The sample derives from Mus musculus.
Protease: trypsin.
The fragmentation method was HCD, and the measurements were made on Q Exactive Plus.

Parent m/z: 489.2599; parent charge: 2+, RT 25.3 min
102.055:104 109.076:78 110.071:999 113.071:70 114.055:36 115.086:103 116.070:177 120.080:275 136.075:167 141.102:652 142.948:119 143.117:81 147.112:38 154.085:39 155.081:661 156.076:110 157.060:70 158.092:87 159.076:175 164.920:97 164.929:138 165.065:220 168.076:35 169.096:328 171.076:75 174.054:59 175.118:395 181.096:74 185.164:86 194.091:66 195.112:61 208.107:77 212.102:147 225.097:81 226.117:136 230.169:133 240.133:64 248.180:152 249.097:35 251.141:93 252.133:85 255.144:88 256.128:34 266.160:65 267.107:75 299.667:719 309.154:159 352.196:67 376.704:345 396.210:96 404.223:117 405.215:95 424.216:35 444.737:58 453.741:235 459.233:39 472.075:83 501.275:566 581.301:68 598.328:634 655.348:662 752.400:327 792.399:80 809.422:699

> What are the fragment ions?
141.102: a2+ | 155.081: int. PG | 158.092: y1-NH3+ | 159.076: int. SA | 169.096: b2+ | 175.118: y1+ | 195.112: int. PP | 208.107: b3-H2O+ | 212.102: int. GPG | 226.117: b3+ | 251.141: y5++ | 252.133: int. PGP | 256.128: int. PSA | 299.667: y6++ | 309.154: int. PGPG | 376.704: y8++ | 396.210: y9-H2O++ | 404.223: y4+ | 405.215: y9++ | 424.216: int. PPSAA | 444.737: y10-H2O++ | 453.741: y10++ | 459.233: b6-H2O+ | 501.275: y5+ | 581.301: y6-NH3+ | 598.328: y6+ | 655.348: y7+ | 752.400: y8+ | 792.399: y9-NH3+ | 809.422: y9+

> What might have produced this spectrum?
APGPGPPSAAR, 99%

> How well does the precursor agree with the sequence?
A theoretical m/z of 489.2618 puts the error at -3.9 ppm.